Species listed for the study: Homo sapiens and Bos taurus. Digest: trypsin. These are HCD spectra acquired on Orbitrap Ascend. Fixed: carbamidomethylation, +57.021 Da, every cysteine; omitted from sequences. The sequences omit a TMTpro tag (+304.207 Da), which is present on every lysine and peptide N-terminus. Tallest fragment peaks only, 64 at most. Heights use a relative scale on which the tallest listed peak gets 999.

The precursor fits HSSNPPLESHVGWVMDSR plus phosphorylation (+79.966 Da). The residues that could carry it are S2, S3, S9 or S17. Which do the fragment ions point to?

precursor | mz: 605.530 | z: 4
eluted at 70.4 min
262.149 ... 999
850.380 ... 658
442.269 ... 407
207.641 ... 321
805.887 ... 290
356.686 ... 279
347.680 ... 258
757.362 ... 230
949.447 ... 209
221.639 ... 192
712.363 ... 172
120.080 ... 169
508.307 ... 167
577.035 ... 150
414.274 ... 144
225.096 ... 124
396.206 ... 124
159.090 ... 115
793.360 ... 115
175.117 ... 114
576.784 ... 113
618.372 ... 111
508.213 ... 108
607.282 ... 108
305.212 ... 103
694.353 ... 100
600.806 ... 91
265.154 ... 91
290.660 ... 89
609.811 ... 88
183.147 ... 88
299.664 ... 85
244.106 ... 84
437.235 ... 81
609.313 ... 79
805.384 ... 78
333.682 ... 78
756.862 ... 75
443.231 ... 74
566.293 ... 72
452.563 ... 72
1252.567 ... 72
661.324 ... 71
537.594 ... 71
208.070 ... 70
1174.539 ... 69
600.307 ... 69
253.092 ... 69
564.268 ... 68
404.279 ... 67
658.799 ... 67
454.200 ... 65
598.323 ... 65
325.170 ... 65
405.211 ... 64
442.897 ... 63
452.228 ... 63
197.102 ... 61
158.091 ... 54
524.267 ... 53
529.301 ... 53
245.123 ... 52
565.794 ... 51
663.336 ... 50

S3 carries the modification: HSS[Phospho]NPPLESHVGWVMDSR. Supporting ion data: b2++ at 265.154 and b2+ at 529.301. Fit: S3, not S2. With the modification on S3 there is a fit to b5++ at 454.200 and y13++ at 756.862; with it on S9 there is not. When tested against y2+ at 262.149, y7+ at 850.380 and y8+ at 949.447, the placement at S3 holds and the placement at S17 does not.

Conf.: secure
Fragment annotation: 158.091 (y1-NH3+), 159.090 (Imm-W), 175.117 (y1+), 197.102 (int(SH-CO)), 221.639 (b1++), 225.096 (int(SH)), 244.106 (int(GW)), 245.123 (y2-NH3+), 262.149 (y2+), 265.154 (b2++), 299.664 (b3-H3PO4++), 305.212 (tag ion), 356.686 (b4-H3PO4++), 405.211 (b5-H3PO4++), 414.274 (a1+), 437.235 (int(PPLE)), 442.269 (b1+), 454.200 (b5++), 508.213 (y4+), 524.267 (int(PPLES)), 529.301 (b2+), 598.323 (b3-H3PO4+), 607.282 (y5+), 661.324 (int(PPLESH)), 663.336 (int(PLESHV)), 712.363 (b4-H3PO4+), 756.862 (y13++), 793.360 (y6+), 805.384 (y14++), 850.380 (y7+), 949.447 (y8+)